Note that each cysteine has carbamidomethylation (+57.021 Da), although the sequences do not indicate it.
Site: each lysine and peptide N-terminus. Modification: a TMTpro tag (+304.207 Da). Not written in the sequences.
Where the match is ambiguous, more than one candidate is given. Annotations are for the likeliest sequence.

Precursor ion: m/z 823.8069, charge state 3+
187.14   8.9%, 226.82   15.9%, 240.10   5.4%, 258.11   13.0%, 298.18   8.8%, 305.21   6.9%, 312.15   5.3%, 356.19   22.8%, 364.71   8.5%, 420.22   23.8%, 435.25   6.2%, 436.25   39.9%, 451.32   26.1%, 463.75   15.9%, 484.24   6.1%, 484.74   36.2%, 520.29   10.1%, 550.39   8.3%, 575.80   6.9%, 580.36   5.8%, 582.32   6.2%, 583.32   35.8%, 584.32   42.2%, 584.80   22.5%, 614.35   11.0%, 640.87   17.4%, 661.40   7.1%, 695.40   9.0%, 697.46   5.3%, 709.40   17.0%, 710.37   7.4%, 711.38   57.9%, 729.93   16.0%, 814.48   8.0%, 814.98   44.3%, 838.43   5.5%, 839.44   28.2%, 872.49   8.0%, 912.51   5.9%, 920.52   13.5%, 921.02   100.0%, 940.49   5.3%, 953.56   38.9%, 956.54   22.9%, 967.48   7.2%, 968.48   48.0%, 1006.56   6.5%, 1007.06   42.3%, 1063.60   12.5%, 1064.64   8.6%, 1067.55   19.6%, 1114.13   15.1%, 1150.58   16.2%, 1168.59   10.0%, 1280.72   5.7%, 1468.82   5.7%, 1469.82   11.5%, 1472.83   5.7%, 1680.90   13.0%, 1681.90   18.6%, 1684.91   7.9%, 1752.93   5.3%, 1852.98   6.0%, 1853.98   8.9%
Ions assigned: y1 +K (451.32) | y2 +E (580.36) | y5 +PYL (953.56) | b6^2 (463.75) | b7^2 +I (520.29) | b8^2 +Q (584.32) | b9 +I (1280.72) | b9^2 (640.87) | b10^2 +H (709.40) | cleaved tag (305.21)
Rank 1: IGQAHDIQIHVPYLEK
Match confidence: confident, 99%
Formula: C101[13C]14H183N25[15N]4O30 | Theoretical neutral mass: 2468.4037 Da | Precursor error: -1.9 ppm | Cleavages seen: 8 of 15 | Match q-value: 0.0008 | Residues whose order the peaks leave open: I1-D6, P12-L14

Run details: Proteins were proteolysed with trypsin. Acquisition was done on Orbitrap Fusion Lumos.